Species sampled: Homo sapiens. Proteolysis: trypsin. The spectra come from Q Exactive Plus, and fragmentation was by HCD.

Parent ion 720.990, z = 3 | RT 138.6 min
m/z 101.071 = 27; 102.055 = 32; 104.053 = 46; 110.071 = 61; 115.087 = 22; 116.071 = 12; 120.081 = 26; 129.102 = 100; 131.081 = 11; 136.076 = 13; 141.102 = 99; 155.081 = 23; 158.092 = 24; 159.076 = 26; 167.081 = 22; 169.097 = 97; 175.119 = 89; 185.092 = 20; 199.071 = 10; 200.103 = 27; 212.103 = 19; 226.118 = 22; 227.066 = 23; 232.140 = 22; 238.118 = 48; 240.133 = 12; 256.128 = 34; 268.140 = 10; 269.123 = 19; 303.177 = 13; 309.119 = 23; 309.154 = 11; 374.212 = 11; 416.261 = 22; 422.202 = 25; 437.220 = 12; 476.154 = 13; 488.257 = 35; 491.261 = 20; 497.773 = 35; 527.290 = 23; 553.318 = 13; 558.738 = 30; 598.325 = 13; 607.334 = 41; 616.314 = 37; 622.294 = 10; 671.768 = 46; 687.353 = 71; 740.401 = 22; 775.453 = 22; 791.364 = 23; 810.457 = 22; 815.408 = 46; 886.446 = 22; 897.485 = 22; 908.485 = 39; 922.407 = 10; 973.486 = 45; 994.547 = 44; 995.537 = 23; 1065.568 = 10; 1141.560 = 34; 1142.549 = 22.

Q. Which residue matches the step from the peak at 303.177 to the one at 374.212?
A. The peaks are 71.035 apart, matching alanine (A) with residue mass 71.037.

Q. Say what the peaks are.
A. y1 +R at 175.119 | y2 +Q at 303.177 | y3 +A at 374.212 | y4 +N at 488.257 | y5 +Q at 616.314 | y6 +A at 687.353 | y7 +Q at 815.408 | y8 +A at 886.446 | y9 +S at 973.486 | y11 +PA at 1141.560 | y1-NH3 at 158.092 | b8-H3PO4 at 791.364 | b9-H3PO4 at 922.407 | a2 at 159.076 | int PAS-H2O at 238.118 | int PAS at 256.128 | int NPS[+79.9663]P at 476.154 | imm(Q) at 101.071 | imm(M) at 104.053

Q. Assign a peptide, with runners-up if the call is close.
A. ADNPS[+79.9663]PNLMPASAQAQNAQR
Assignment confidence: near certain

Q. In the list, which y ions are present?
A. y1, y2, y3, y4, y5, y6, y7, y8, y9 and y11.

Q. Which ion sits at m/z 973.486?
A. m/z 973.486 corresponds to y9, i.e. the last 9 residues (SAQAQNAQR), charge 1+.

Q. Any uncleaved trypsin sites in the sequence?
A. Missed cleavages: none.